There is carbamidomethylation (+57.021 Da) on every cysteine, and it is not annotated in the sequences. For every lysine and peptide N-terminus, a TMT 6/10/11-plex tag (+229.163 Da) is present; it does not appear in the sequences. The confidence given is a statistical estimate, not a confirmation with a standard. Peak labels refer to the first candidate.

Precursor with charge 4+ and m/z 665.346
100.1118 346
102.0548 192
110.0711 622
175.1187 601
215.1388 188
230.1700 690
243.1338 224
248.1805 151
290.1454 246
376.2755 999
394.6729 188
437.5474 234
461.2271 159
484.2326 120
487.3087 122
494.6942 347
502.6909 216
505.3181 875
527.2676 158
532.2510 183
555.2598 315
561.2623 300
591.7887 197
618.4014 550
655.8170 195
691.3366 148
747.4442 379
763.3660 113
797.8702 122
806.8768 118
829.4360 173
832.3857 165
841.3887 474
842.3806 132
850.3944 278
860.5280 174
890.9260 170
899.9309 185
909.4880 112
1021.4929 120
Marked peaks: 376.28 y1, 505.32 y2, 618.40 y3, 747.44 y4, 860.53 y5, 829.44 b6, 527.27 b8++, 591.79 b9++, 655.82 b10++, 437.55 b10+++, 691.34 b11++, 461.23 b11+++, 763.37 b13++, 806.88 b14++, 850.39 b15++, 899.93 b16++, 487.31 y2-H2O, 797.87 b14-H2O++, 841.39 b15-H2O++, 890.93 b16-H2O++, 215.14 internal-LE-CO, 243.13 internal-LE, 102.05 immonium E, 110.07 immonium H, 230.17 whole tag
Suggested sequence: RAEAGDSHEQASGSSVLELEK [very strong]
Formula: C105[13C]8H186N30[15N]2O41 | Calculated monoisotopic mass: 2657.3662 Da | Share of listed intensity explained: 69% | Bonds covered: 13 of 20 | Residues whose order the peaks leave open: R1-D6, S7-H8, S12-G13

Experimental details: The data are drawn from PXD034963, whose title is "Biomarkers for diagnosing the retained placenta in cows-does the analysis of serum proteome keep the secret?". The sample is from Bos taurus. Sample details: material: serum; time: 12-24 h after calving; mixed groups: retained placenta and physiologic puerperium samples plus pooled internal standard. Protein digestion was performed with trypsin. The mass spectrometer used for acquisition was Q Exactive.